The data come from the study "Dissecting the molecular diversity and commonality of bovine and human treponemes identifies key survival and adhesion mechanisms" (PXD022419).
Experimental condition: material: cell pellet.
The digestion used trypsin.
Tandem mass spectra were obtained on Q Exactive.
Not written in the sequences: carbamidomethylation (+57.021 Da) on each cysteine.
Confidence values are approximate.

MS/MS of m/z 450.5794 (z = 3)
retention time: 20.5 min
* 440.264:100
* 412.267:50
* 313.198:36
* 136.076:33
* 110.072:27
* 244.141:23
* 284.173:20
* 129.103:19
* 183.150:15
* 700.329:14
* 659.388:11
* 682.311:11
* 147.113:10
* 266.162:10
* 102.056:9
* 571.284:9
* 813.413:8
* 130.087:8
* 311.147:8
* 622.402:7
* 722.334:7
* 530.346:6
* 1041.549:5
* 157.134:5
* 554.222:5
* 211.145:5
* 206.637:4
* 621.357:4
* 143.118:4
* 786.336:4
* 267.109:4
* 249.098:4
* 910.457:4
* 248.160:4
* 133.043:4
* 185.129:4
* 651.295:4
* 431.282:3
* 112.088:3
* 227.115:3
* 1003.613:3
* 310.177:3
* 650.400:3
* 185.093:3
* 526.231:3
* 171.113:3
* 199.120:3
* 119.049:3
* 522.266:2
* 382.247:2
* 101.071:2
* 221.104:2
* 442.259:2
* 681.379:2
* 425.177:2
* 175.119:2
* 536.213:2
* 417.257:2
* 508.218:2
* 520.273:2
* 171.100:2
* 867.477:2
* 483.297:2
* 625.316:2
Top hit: RSPVPIEGTEHK - confident, 99%
Chemical formula: C58H96N18O19; Theoretical neutral mass: 1348.7099 Da; Precursor mass error: +4.8 ppm; Matched intensity: 72%; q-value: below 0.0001; Protein match: NADPH-dependent glutamate synthase (sudA, A0A0B7GTF1); Residues: 409-420; Precursor neutral mass: 1348.716 Da
Annotation: 440.264 is b4 | 412.267 is a4 | 313.198 is a3 | 110.072 is H immonium | 244.141 is b2 | 284.173 is y2 | 129.103 is y1-H2O | 183.150 is internal-PI-CO | 700.329 is y6 | 682.311 is y6-H2O | 147.113 is y1 | 266.162 is y2-H2O | 102.056 is E immonium | 571.284 is y5 | 813.413 is y7 | 130.087 is y1-NH3 | 622.402 is a6 | 211.145 is internal-PI | 267.109 is internal-EH | 249.098 is internal-EH-H2O | 910.457 is y8 | 112.088 is R-NH3 immonium | 227.115 is b2-NH3 | 650.400 is b6 | 185.093 is internal-SP | 425.177 is internal-GTEH | 171.100 is b3 2+